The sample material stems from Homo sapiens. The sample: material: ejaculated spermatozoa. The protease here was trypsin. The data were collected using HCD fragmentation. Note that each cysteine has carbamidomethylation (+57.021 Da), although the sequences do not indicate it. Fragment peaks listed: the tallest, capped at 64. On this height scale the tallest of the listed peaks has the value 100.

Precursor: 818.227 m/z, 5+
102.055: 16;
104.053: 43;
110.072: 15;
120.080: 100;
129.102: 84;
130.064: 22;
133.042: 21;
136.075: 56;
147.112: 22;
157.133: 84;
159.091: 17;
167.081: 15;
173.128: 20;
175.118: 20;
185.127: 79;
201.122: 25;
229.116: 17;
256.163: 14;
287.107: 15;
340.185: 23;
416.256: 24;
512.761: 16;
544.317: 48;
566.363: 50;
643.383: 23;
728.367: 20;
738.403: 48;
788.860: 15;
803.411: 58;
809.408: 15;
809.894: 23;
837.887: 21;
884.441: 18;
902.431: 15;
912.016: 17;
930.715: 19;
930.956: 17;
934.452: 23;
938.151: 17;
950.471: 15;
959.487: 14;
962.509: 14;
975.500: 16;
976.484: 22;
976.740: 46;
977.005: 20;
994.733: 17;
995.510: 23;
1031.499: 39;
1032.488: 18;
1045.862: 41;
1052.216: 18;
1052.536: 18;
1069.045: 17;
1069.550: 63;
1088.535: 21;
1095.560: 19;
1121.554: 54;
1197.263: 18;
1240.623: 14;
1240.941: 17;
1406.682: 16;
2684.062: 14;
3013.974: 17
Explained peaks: 157.133 -> a2; 185.127 -> b2; 803.411 -> y6; 544.317 -> y4; 104.053 -> M immonium; 416.256 -> y3; 934.452 -> y7; 643.383 -> y5; 133.042 -> C(cam) immonium; 175.118 -> y1; 1095.560 -> b29^3+; 1197.263 -> y30^3+; 102.055 -> E immonium; 110.072 -> H immonium; 256.163 -> b3
Likeliest peptide: IAALEDLVQTLRPHPAEATLQRQEELETMCVQLQR, 90%
Elemental formula: C174H292N52O57S2
Monoisotopic mass: 4086.0990 Da
Source protein: UBX domain-containing protein 11 (UBXN11, Q5T124)
Protein positions: 104-138
Organism: Homo sapiens
Measured neutral mass: 4086.099 Da